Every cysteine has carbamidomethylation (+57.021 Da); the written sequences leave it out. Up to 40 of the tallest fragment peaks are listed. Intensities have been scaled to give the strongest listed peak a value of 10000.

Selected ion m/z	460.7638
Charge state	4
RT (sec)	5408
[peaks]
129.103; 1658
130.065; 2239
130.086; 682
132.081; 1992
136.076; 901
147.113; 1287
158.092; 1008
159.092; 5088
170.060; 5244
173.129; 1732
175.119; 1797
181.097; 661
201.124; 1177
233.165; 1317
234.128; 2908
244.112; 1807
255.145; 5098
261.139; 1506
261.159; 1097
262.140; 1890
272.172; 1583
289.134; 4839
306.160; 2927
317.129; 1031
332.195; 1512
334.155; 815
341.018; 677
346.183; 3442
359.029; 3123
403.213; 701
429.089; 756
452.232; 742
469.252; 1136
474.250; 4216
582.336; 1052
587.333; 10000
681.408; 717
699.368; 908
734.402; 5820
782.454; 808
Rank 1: SGKPTVEVIFTVLHAGGK
Confidence in the match: 0.90
Theoretical neutral mass: 1839.0254 Da
Precursor mass error: +0.4 ppm
Explained intensity: 18%
Measured neutral mass: 1839.026 Da
Stretches of unproven order: S1-E7, V8-F10
Ion assignments: 255.145 b(3)-H2O | 129.103 y(1)-H2O | 332.195 y(4) | 147.113 y(1) | 469.252 y(5) | 261.159 y(3) | 582.336 y(6) | 699.368 b(7) | 782.454 y(8) | 681.408 y(7) | 130.086 y(1)-NH3
Looks chimeric with: WFLAMPR, charge 2, m/z 460.74; its peaks: 175.119 y(1) | 272.172 y(2) | 334.155 b(2) | 403.213 y(3) | 474.250 y(4) | 587.333 y(5) | 734.402 y(6)

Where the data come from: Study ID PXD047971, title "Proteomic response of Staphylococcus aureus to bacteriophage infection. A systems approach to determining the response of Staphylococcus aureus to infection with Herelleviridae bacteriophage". Derived from Staphylococcus aureus. Recorded for this sample: strain: SA191REV (sequence type 239); material: cells; medium: LB. Proteolysis was carried out with trypsin. Measurements were performed with Q Exactive HF as the instrument.